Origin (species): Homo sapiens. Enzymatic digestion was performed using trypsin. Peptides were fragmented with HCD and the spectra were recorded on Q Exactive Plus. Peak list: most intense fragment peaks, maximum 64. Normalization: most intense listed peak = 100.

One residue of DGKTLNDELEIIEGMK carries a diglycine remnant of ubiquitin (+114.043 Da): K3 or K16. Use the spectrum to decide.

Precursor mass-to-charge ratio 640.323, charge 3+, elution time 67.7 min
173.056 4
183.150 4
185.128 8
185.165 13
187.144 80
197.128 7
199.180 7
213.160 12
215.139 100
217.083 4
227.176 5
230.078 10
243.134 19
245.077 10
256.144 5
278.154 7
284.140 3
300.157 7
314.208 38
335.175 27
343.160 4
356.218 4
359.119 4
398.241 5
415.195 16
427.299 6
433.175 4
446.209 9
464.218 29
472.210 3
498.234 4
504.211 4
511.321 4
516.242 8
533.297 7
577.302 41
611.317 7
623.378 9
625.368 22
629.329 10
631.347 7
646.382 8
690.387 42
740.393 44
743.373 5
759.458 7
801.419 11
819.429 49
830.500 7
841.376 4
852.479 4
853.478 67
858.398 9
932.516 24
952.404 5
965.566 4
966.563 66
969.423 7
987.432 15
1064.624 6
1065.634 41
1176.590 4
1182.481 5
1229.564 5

The peptide is DGK[GG]TLNDELEIIEGMK; the site is K3. There is a fit between y5 at 577.302, y6 at 690.387 and y7 at 819.429 and K3, and none between y5 at 577.302, y6 at 690.387 and y7 at 819.429 and K16.

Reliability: 99%
Peak identities:
b2 173.056
y2 278.154
internal IEG 300.157
y3 335.175
internal LND 343.160
internal LEI 356.218
internal NDE 359.119
b3 415.195
y4-H2O 446.209
y4 464.218
b4-H2O 498.234
b4 516.242
y5 577.302
b5-H2O 611.317
b5 629.329
y6 690.387
b6 743.373
y7-H2O 801.419
y7 819.429
b7-NH3 841.376
b7 858.398
y8 932.516
b8-H2O 969.423
b8 987.432
y10 1176.590
b10 1229.564